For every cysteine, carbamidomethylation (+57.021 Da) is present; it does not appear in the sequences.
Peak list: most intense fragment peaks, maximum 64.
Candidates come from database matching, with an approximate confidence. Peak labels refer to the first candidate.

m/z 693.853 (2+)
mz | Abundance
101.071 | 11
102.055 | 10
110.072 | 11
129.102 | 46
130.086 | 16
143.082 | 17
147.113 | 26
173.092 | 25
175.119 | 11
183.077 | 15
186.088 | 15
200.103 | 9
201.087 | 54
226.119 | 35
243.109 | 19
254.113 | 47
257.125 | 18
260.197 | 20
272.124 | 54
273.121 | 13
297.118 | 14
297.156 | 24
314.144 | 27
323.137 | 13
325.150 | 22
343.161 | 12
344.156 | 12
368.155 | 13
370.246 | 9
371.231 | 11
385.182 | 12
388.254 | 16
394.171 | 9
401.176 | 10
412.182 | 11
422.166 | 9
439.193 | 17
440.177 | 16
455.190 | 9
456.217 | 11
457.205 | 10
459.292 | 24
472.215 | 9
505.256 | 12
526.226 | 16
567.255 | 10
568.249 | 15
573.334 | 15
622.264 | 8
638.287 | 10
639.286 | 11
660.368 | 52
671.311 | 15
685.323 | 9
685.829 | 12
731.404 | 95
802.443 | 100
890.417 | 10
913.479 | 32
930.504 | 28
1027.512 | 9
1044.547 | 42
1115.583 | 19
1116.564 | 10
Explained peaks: 147.11 y1 +K | 260.20 y2 +L | 388.25 y3 +Q | 930.50 y8 | 1044.55 y9 +N | 1115.58 y10 +A | 201.09 b2 +EA | 272.12 b3 +A | 343.16 b4 +A | 457.21 b5 +N | 129.10 y1-H2O | 130.09 y1-NH3 | 370.25 y3-H2O | 371.23 y3-NH3 | 913.48 y8-NH3 | 1027.51 y9-NH3 | 183.08 b2-H2O | 254.11 b3-H2O | 325.15 b4-H2O | 439.19 b5-H2O | 440.18 b5-NH3 | 102.06 a1 | 173.09 a2 | 257.13 int(AAN) | 101.07 imm. Q
Candidate: EAAANNQDGKQLK
Reliability: moderate, 75%
Lower-ranked matches: EAAANQNDGKQLK (very low, 25%)
The peaks leave doubt about the order of one residue pair.
Precursor neutral mass: 1385.691 Da

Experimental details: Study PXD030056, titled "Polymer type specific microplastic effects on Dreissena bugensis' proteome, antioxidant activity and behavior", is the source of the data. The sample originates from Dreissena rostriformis bugensis. Recorded for this sample: material: digestive gland. The peptides come from proteins digested with trypsin. The peptides were measured on Q Exactive HF-X.